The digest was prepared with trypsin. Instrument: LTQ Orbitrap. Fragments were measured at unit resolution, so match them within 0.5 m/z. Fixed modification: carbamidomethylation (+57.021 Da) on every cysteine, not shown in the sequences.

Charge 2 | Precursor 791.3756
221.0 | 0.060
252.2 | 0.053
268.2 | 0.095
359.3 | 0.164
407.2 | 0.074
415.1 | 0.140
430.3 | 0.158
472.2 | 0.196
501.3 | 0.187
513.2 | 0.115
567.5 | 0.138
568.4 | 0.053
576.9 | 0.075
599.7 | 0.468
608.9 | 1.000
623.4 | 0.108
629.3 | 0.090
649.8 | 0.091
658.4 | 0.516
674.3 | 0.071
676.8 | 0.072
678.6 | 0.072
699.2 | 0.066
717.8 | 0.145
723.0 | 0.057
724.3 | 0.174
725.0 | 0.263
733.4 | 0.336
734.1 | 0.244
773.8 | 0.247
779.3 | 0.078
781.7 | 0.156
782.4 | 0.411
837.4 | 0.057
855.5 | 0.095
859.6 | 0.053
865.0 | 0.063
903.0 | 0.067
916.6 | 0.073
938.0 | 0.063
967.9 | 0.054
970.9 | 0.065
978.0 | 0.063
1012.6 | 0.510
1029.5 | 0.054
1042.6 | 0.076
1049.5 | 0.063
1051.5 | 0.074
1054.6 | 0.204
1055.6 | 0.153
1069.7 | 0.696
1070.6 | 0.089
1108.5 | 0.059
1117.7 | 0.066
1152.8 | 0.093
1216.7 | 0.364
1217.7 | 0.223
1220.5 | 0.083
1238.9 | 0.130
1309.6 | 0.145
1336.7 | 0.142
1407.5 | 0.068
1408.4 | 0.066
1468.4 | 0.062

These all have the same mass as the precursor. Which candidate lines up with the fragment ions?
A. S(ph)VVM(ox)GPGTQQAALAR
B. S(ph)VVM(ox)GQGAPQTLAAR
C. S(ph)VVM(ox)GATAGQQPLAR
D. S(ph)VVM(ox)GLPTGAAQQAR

The answer is A, S(ph)VVM(ox)GPGTQQAALAR. b and y ions that find a matching peak: 14 for A, 11 for B, 9 for C and 9 for D.

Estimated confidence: 99%
What each peak is: 268.2 b3-H3PO4 | 359.3 y3 | 415.1 b4-H3PO4 | 430.3 y4 | 472.2 b5-H3PO4 | 501.3 y5 | 513.2 b4 | 608.9 y12^2 | 629.3 y6 | 658.4 y13^2 | 724.3 b7 | 782.4 precursor-H2O^2 | 855.5 b9-H3PO4 | 1012.6 y10 | 1051.5 y11-H2O | 1054.6 b11-H3PO4 | 1055.6 b11-H3PO4 13C | 1069.7 y11 | 1070.6 y11 13C | 1216.7 y12 | 1217.7 y12 13C | 1309.6 b14-H3PO4 | 1336.7 b13